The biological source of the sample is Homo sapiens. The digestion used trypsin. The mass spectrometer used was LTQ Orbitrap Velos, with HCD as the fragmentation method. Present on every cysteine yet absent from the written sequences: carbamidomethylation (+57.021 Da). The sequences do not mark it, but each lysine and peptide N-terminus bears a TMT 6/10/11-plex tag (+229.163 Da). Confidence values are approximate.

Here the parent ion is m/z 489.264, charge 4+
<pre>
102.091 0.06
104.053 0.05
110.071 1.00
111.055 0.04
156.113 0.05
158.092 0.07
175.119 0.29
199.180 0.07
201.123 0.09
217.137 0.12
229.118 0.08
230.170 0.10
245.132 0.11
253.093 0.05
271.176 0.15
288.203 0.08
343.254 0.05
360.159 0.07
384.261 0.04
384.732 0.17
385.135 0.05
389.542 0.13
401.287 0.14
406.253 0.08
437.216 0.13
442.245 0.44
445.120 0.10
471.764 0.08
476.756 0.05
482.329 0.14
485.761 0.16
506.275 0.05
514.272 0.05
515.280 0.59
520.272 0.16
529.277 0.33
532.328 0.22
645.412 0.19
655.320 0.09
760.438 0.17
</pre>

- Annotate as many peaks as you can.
  imm(H)	110.071
b6++	442.245
b8++	529.277
y1+	175.119
y4+	532.328
y5+	645.412
b5++	384.732
y6+	760.438
b8-H2O++	520.272
b7++	485.761
y2-NH3+	271.176
y3+	401.287
b2-NH3+	482.329
b10+++	437.216
LM-CO internal	217.137
LM internal	245.132
intact tag	230.170
DL-CO internal	201.123
b10++	655.320
DL internal	229.118
y2+	288.203
y1-NH3+	158.092
DLM internal	360.159
imm(M)	104.053
HD internal	253.093
b1+	343.254
PGDD internal	385.135
b7-H2O++	476.756
y3-NH3+	384.261

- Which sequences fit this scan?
  LRPGDDSSHDLMLLR
Confidence: secure
Close rivals: none close

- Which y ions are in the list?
  y1, y2, y3, y4, y5 and y6.